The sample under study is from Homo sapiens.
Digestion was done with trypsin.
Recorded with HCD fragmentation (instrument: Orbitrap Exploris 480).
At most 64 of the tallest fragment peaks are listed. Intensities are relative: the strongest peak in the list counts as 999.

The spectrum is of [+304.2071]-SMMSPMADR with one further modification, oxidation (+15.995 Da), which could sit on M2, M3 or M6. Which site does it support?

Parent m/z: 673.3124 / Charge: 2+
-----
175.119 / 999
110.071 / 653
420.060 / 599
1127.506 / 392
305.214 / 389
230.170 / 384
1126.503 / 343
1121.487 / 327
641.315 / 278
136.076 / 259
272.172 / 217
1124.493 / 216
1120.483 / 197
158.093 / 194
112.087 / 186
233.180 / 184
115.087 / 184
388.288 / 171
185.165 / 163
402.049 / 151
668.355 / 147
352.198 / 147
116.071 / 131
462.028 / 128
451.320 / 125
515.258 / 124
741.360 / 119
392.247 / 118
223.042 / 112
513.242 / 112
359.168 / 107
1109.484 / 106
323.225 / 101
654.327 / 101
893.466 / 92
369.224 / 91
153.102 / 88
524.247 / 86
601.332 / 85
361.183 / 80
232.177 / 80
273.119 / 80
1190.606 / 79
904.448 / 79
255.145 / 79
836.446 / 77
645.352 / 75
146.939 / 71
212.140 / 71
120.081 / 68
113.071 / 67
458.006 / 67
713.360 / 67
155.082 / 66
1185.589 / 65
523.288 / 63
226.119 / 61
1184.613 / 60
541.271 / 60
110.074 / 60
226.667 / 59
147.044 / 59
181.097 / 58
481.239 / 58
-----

Modified at M6: [+304.2071]-SMMSPM[+15.9949]ADR. The assignment to M6 agrees with b3 at 654.327 and b4 at 741.360, while the assignment to M3 does not. The ions b2 at 523.288, b3 at 654.327 and b4 at 741.360 fit M6 and not M2.

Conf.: 99%
Assigned peaks: {"175.119": "y1", "361.183": "y3", "392.247": "b1", "523.288": "b2", "654.327": "b3", "741.360": "b4", "158.093": "y1-NH3", "273.119": "y2-NH3", "541.271": "y5-CH4SO", "713.360": "a4", "641.315": "precursor-CH4SO^2+", "112.087": "immonium R-NH3", "305.214": "tag ion"}